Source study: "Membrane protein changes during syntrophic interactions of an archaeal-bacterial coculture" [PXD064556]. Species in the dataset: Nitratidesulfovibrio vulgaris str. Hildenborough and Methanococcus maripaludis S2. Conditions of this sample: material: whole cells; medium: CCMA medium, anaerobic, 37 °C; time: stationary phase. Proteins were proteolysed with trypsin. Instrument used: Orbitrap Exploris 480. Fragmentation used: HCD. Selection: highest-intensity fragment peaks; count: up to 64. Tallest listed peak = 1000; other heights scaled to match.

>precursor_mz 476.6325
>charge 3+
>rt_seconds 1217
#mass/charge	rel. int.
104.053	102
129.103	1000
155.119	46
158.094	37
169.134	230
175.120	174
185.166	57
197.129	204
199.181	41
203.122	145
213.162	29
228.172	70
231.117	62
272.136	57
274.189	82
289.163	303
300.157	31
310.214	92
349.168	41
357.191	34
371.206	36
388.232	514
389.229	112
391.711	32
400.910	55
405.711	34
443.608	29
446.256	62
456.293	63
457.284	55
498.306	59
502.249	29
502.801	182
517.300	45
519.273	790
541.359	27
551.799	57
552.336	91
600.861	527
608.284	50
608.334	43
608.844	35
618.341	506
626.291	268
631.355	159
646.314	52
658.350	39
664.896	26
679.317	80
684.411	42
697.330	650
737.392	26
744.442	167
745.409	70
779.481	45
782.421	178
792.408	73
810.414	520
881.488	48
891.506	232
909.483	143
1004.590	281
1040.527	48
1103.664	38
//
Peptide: VKPVLFINKVDR
Estimated confidence: near certain, 99%
Molecular formula: C67H114N18O16; Calculated mass: 1426.8660 Da; Matched intensity: 26%; Bond coverage: 9 of 11; Source protein: Elongation factor 2 (fusA, Q6LXI2); Taxon: Methanococcus maripaludis
What each peak is: y1+ at 175.120, y5+ at 631.355, y6+ at 744.442, y7+ at 891.506, y7++ at 446.256, y8+ at 1004.590, y8++ at 502.801, y9+ at 1103.664, y9++ at 552.336, y10++ at 600.861, y10+++ at 400.910, y11+++ at 443.608, b2+ at 228.172, b8++ at 456.293, y1-NH3+ at 158.094, y2-H2O+ at 272.136, y3-H2O+ at 371.206, int. PVL at 310.214, int. PVLF at 457.284, int. PVLFIN at 684.411
Probably co-isolated: EARPGDAIVMVGGR, 3+, precursor 476.59. Ions: y3+ at 289.163, b3+ at 357.191, y4+ at 388.232, y5+ at 519.273, y6+ at 618.341, b6+ at 626.291, b7+ at 697.330, b8+ at 810.414, b9+ at 909.483, b10+ at 1040.527